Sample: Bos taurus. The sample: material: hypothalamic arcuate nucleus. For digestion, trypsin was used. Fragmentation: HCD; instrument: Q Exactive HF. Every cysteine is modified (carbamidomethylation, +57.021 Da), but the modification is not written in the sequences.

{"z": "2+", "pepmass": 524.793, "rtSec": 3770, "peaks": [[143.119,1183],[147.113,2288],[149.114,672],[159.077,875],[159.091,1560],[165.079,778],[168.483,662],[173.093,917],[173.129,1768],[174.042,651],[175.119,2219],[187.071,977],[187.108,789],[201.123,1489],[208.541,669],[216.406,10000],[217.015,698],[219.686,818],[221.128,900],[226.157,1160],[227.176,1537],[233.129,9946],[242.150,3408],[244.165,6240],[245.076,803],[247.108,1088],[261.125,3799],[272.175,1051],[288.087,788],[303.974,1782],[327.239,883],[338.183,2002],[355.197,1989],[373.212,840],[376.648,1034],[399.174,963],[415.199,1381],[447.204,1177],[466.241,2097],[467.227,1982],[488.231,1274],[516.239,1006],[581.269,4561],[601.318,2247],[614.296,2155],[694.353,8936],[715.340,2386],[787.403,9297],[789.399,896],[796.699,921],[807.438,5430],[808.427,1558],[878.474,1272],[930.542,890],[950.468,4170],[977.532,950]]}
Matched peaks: y1 (175.119), y2 (338.183), y3 (466.241), y4 (581.269), y5 (694.353), y6 (807.438), b3 (242.150)
Match: AGLLLDQYR
Match confidence: 0.99
Competing matches: nothing close
Modifications: none; Intensity explained: 23%; Backbone bonds with an ion: 6 of 8; Protein: Alpha-mannosidase (MAN2A2, E1BGJ4); Organism: Bos taurus; Neutral mass: 1047.571 Da